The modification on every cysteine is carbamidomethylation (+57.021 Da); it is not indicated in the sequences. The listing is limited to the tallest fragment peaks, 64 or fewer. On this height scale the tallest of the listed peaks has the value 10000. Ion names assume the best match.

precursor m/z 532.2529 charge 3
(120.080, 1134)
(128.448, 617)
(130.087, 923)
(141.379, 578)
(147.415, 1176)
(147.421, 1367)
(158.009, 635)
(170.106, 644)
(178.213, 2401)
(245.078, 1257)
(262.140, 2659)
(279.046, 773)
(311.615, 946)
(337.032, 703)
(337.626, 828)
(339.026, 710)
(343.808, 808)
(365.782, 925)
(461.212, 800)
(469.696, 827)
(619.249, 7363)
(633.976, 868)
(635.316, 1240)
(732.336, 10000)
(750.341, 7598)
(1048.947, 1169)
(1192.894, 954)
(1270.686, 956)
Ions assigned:
262.140  y2+ +DK
635.316  y5+ +EMI
750.341  y6+ +D
619.249  b5+
732.336  b6+ +I
130.087  y1-NH3+
245.078  int ED
Call: MSREDILDEMIDK 0.90
Chemical formula: C65H111N17O25S2
Error: -0.6 ppm
Bonds covered: 5 of 12
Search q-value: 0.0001
Source protein: Peroxisomal targeting signal 1 receptor (LOC113491735, A0A7E5V8T5)
Organism: Trichoplusia ni
Residues whose order the peaks leave open: M1-D5, E9-I11, D12-K13

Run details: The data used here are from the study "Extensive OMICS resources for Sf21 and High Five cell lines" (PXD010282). Species listed for the study: Spodoptera frugiperda and Trichoplusia ni. The sample: strain: High Five; material: cells; extract: tryptic peptides, high pH reversed-phase prefractionated; method: MaxQuant Andromeda peak list, HCD FTMS. The digestion used trypsin. Peaks come from MaxQuant's processed lists, in which most multiply charged fragments are given as 1+.